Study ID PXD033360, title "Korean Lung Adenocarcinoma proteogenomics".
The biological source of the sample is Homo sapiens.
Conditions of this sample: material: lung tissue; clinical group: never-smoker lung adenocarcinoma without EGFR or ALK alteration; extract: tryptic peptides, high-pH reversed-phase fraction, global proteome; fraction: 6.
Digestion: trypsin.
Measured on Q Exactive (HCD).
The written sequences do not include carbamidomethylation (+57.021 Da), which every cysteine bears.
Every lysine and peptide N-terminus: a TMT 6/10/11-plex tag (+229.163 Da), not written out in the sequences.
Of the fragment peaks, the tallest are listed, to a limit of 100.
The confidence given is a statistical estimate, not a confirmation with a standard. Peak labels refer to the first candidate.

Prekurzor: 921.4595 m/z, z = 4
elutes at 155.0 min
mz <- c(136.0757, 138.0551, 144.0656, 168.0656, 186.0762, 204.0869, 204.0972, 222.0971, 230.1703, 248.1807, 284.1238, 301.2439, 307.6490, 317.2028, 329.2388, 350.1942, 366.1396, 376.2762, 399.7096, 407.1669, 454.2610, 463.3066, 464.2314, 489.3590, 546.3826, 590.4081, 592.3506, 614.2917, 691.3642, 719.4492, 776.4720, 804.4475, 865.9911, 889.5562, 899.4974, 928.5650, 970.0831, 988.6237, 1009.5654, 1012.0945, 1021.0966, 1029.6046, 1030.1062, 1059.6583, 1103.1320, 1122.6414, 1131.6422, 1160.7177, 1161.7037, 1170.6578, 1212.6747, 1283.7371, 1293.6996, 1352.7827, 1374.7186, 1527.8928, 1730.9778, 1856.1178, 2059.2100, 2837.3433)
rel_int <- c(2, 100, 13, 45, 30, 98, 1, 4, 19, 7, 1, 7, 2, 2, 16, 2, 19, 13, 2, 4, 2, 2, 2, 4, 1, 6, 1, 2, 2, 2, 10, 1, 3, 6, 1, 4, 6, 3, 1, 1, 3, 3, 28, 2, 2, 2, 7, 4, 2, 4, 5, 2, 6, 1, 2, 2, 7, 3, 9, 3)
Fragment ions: oxonium HexNAc fragment 138.0551 | oxonium HexNAc fragment 144.0656 | oxonium HexNAc-2H2O 168.0656 | oxonium HexNAc-H2O 186.0762 | oxonium HexNAc 204.0869 | intact tag 230.1703 | a1 301.2439 | b1 329.2388 | oxonium HexHexNAc 366.1396 | y1 376.2762 | y2 489.3590 | y3 590.4081 | y4 719.4492 | y5 776.4720 | y6 889.5562 | Y0++ 928.5650 | y7 988.6237 | Y1++ 1030.1062 | y8 1059.6583 | Y2++ 1131.6422 | y9 1160.7177 | Y3++ 1212.6747 | Y4++ 1293.6996 | Y5++ 1374.7186 | y13 1527.8928 | Y0 1856.1178 | Y1 2059.2100
Rank 1: VPGNVTAVLGETLK with an N-glycan of about 1826 Da, composition not settled, taking the precursor as the M+1 isotope peak
Conf.: probable
Other candidates: -
Precursor neutral mass: 3681.809 Da